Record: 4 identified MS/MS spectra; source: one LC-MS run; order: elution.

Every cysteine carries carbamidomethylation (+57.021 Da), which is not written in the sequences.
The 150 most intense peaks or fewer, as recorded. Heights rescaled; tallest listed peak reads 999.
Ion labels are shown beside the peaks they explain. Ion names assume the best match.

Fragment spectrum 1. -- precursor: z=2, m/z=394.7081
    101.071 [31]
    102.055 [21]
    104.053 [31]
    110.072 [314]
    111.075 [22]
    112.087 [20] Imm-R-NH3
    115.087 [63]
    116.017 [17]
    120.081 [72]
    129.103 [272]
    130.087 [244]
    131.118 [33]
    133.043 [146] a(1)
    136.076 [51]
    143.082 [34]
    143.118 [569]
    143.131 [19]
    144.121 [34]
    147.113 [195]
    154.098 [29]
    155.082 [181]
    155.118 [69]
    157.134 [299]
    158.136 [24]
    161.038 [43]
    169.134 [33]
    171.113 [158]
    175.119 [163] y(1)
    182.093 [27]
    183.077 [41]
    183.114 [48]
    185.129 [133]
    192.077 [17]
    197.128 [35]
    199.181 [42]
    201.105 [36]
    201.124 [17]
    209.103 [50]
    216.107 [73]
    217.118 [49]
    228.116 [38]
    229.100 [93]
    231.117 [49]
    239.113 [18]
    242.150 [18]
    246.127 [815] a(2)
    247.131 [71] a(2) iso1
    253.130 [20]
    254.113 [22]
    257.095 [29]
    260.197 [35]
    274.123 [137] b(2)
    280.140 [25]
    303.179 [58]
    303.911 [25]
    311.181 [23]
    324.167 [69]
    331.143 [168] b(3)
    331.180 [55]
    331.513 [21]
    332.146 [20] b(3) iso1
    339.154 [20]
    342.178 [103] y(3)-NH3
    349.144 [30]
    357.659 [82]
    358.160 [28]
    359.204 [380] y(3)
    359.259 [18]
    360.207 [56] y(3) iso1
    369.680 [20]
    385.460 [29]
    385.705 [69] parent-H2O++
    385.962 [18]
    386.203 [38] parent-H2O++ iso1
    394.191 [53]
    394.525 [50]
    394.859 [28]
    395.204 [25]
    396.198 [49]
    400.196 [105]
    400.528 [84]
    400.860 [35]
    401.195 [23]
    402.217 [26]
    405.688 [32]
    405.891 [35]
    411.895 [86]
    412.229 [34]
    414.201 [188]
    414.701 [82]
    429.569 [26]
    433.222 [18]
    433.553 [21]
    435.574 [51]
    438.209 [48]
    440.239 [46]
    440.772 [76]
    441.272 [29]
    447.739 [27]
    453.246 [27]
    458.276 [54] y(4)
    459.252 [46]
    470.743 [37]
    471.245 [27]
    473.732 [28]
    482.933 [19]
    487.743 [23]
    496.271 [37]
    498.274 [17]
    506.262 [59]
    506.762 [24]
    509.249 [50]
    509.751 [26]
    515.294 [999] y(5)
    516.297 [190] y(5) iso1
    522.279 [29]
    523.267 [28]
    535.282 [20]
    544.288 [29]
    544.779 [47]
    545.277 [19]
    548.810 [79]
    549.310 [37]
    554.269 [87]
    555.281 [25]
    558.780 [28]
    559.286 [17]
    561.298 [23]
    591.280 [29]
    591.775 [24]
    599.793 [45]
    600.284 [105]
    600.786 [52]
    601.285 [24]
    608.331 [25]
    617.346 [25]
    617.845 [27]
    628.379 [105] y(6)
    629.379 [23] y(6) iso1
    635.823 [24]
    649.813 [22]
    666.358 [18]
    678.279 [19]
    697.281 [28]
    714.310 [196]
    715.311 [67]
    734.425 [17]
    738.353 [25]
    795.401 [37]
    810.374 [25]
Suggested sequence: CLGVPSR
Reliability: very high, 98%
Share of listed intensity explained: 33%
Cleavages seen: 5 of 6
From protein: Protein-glutamine gamma-glutamyltransferase E (Tgm3, Q08189)
Organism: Mus musculus
Stretches of unproven order: P5-S6

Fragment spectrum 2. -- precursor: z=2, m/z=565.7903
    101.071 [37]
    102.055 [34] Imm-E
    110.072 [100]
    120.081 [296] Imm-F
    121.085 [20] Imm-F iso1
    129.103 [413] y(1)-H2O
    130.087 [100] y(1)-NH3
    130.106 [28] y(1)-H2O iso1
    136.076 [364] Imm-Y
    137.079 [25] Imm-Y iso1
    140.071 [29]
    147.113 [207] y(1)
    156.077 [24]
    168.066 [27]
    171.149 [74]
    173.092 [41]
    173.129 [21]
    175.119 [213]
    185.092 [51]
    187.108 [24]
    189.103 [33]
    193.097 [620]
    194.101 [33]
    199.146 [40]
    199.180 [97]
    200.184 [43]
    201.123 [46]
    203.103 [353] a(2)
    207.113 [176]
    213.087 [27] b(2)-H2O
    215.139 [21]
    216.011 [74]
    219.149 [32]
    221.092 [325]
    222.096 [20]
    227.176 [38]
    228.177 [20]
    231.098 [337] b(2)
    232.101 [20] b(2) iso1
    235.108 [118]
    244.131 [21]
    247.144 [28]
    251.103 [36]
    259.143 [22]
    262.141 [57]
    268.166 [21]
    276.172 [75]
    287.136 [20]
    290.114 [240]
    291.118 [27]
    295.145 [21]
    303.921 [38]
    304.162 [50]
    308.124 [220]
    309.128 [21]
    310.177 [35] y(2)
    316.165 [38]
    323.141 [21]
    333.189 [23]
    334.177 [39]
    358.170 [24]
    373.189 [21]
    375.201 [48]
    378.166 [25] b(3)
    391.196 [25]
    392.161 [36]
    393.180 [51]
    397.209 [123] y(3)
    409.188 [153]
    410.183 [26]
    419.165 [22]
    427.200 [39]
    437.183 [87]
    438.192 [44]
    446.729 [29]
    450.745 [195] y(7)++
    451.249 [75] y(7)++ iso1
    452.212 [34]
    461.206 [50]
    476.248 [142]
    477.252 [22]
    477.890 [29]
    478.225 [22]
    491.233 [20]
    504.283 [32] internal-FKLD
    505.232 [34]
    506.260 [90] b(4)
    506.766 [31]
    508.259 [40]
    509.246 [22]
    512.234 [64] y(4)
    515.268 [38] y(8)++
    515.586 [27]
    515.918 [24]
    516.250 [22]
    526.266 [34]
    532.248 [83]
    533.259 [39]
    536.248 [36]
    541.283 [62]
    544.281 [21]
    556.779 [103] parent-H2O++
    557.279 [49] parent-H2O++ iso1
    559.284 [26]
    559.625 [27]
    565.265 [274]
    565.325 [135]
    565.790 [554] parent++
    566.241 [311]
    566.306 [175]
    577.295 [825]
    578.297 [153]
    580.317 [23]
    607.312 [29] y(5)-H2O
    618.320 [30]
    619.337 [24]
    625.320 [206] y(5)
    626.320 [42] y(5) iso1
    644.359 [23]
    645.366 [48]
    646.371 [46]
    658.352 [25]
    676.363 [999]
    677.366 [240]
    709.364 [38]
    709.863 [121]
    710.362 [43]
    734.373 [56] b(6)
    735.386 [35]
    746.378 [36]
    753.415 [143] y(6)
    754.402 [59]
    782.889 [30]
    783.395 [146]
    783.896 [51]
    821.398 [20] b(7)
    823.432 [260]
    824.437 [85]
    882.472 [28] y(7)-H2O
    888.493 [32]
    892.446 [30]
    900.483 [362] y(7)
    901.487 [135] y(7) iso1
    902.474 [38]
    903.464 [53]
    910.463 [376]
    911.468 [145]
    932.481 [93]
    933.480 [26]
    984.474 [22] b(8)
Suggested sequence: TEFKLDSYK
Reliability: very high, 99%
Share of listed intensity explained: 32%
Cleavages seen: 8 of 8
From protein: Collagen alpha-1(XIV) chain (Col14a1, Q80X19)
Organism: Mus musculus
Stretches of unproven order: none
Probable second peptide in the scan: GYSFVTTAER, charge 2, m/z 565.78; its peaks: 175.119 y(1), 221.092 b(2), 304.162 y(2), 308.124 b(3), 375.201 y(3), 476.248 y(4), 577.295 y(5), 676.363 y(6), 823.432 y(7), 910.463 y(8)

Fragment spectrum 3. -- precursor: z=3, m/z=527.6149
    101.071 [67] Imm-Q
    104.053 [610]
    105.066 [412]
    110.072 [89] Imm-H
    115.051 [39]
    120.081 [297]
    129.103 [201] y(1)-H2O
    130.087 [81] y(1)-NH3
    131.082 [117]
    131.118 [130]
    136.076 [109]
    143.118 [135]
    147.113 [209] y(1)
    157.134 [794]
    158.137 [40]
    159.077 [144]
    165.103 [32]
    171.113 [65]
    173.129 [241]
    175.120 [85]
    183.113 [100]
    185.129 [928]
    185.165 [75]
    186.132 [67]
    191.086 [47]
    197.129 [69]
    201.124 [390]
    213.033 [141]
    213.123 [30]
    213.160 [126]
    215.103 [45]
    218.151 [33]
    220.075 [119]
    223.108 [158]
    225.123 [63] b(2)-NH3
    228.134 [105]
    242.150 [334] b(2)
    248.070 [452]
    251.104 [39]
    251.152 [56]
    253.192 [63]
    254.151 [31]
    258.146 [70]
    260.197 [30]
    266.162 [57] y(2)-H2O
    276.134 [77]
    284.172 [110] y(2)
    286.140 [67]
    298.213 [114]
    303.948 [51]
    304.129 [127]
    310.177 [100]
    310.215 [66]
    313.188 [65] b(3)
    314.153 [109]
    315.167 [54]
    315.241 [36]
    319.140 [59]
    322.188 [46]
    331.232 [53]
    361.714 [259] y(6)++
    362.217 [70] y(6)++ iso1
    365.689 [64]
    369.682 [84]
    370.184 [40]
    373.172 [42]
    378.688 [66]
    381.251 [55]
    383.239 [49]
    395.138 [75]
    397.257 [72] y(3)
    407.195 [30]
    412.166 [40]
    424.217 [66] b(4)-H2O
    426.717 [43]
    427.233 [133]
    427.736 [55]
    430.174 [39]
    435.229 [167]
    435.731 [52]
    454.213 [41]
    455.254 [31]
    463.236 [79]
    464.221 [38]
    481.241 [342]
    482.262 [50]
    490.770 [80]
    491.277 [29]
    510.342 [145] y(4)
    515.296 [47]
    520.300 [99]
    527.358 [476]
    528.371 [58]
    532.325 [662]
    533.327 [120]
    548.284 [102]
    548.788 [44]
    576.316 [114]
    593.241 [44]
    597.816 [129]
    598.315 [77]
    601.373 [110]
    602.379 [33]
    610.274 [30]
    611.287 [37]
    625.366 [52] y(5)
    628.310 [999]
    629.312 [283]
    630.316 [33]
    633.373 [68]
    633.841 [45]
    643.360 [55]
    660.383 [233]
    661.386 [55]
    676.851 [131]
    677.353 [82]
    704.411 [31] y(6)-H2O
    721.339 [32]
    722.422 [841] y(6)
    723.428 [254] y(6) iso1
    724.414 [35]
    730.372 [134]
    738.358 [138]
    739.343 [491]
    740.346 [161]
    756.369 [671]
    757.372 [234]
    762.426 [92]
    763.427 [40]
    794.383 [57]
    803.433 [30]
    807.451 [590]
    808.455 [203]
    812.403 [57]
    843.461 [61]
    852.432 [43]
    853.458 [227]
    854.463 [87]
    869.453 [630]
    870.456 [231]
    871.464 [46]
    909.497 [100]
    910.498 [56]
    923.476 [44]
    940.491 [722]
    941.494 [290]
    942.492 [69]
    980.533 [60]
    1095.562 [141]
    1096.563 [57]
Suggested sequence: LQAESKSDPDLLHK
Reliability: high, 90%
Share of listed intensity explained: 14%
Cleavages seen: 8 of 13
Stretches of unproven order: L1-Q2, E4-D8
Probable second peptide in the scan: GGLSAVDAFEIHVHK, charge 3, m/z 527.28; its peaks: 115.051 b(2), 228.134 b(3), 315.167 b(4), 383.239 y(3), 520.300 y(4), 762.426 y(6), 909.497 y(7), 980.533 y(8), 1095.562 y(9)

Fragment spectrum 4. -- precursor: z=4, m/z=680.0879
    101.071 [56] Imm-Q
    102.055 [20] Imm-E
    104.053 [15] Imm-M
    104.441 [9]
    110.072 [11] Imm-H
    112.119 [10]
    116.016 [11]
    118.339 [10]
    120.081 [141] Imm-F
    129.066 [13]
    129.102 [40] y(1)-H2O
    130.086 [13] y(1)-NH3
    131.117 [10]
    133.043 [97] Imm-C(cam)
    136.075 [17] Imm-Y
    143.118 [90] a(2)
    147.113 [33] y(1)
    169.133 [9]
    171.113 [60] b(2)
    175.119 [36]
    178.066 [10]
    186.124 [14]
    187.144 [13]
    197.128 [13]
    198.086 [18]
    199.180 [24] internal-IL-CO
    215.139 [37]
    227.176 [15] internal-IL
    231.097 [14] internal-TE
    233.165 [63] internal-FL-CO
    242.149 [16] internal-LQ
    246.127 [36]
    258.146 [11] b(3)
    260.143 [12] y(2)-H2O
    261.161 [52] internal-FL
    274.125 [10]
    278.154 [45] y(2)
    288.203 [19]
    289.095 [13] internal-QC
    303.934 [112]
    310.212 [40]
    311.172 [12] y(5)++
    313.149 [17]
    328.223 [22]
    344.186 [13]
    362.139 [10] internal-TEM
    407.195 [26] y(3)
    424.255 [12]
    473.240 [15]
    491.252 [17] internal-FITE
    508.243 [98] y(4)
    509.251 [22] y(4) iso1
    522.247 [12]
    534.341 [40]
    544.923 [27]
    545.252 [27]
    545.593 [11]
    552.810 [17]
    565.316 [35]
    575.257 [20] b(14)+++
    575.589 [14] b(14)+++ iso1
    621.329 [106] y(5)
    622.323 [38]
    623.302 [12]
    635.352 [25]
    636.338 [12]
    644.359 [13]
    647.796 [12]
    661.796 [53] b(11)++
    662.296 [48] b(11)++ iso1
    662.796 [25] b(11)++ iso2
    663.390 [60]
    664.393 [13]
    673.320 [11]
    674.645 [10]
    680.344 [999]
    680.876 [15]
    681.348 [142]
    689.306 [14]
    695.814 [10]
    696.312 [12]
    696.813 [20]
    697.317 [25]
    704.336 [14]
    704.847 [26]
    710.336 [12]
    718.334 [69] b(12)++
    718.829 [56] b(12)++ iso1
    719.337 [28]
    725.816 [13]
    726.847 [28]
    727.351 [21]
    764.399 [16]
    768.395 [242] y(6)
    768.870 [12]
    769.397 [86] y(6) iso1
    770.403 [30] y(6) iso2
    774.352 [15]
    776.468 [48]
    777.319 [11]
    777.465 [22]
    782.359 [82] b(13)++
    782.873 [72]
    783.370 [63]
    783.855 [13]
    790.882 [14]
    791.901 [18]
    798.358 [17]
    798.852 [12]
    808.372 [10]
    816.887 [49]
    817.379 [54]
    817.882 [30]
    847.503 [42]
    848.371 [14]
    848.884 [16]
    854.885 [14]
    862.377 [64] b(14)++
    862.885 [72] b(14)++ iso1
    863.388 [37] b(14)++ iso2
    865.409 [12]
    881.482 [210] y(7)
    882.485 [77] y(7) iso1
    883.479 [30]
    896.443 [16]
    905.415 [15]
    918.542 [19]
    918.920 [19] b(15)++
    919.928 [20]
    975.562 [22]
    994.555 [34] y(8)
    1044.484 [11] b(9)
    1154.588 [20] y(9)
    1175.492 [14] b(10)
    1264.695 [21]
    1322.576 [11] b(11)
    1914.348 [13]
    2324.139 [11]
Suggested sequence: AVSENHKDYMFLQCILFITEMK
Reliability: very high, 99%
Share of listed intensity explained: 45%
Cleavages seen: 15 of 21
From protein: Serine/threonine-protein phosphatase 2A activator (Ptpa, P58389)
Organism: Mus musculus
Stretches of unproven order: A1-V2, E4-Y9
Probable second peptide in the scan: LTLLGGPTPNTGAALEFVLR, charge 3, m/z 680.72; its peaks: 175.119 y(1), 215.139 b(2), 288.203 y(2), 328.223 b(3), 534.341 y(4), 776.468 y(6), 847.503 y(7), 918.542 y(8), 975.562 y(9), 1264.695 b(14)

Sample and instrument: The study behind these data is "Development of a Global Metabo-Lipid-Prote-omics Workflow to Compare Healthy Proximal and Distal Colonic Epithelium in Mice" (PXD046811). Biological source: Mus musculus. Proximal and distal colonic epithelium of healthy wild-type mice were compared using a combined metabolomics, lipidomics and proteomics workflow. Each colon region was sampled from four mice in three biopsies each. The proteomics data are label-free. The protease here was trypsin. The measurements used Q Exactive HF-X as the mass spectrometer and HCD for fragmentation.